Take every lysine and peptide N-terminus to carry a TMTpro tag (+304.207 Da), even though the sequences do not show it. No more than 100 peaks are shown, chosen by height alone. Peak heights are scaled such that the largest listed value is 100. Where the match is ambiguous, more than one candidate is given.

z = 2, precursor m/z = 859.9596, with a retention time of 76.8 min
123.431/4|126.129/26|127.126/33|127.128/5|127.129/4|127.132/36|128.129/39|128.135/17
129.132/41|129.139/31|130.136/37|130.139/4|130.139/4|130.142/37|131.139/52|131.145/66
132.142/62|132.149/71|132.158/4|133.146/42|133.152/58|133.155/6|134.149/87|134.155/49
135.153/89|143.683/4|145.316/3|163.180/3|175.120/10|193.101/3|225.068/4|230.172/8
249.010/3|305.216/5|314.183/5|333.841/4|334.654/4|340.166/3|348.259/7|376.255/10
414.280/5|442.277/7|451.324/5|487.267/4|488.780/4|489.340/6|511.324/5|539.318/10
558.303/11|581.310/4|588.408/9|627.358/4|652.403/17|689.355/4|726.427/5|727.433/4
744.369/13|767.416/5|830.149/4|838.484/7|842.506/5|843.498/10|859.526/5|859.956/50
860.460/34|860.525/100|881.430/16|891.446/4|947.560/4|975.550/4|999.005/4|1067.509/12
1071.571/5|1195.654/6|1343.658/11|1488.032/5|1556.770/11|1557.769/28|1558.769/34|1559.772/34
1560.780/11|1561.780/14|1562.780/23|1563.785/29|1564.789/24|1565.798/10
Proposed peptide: AYLWHGEASGPAR [confident]
PTMs: only the fixed ones | Chemical formula: C72[13C]7H116N20[15N]2O21 | Theoretical neutral mass: 1717.8861 Da | Precursor error: +10.8 ppm | Matched intensity: 70% | Backbone bonds with an ion: 8 of 12 | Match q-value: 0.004 | Source protein: Receptor-type tyrosine-protein phosphatase N2 (Ptprn2, P80560) | Position in protein: 114-126 | Species: Mus musculus | Measured neutral mass: 1717.905 Da
Annotation: y1 = 175.120; y5 = 487.267; y6 = 558.303; y8 = 744.369; y9 = 881.430; y10 = 1067.509; y12 = 1343.658; b1 = 376.255; b2 = 539.318; b3 = 652.403; b4 = 838.484; b5 = 975.550; b7(2+) = 581.310; a1 = 348.259; a2 = 511.324; precursor(2+) = 859.956; intact tag = 305.216; tag reporter = 126.129; tag reporter = 127.126; tag reporter = 127.128; tag reporter = 127.129; tag reporter = 127.132; tag reporter = 128.129; tag reporter = 128.135; tag reporter = 129.132; tag reporter = 129.139; tag reporter = 130.136; tag reporter = 130.139; tag reporter = 130.139; tag reporter = 130.142; tag reporter = 131.139; tag reporter = 131.145; tag reporter = 132.142; tag reporter = 132.149; tag reporter = 133.146; tag reporter = 133.152; tag reporter = 133.155; tag reporter = 134.149; tag reporter = 134.155; tag reporter = 135.153; precursor(2+) 13C = 860.460

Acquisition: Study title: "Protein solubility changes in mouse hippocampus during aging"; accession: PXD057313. Taxonomy: Mus musculus. enzyme=trypsin. Instrument: Orbitrap Exploris 480 (fragmentation by HCD).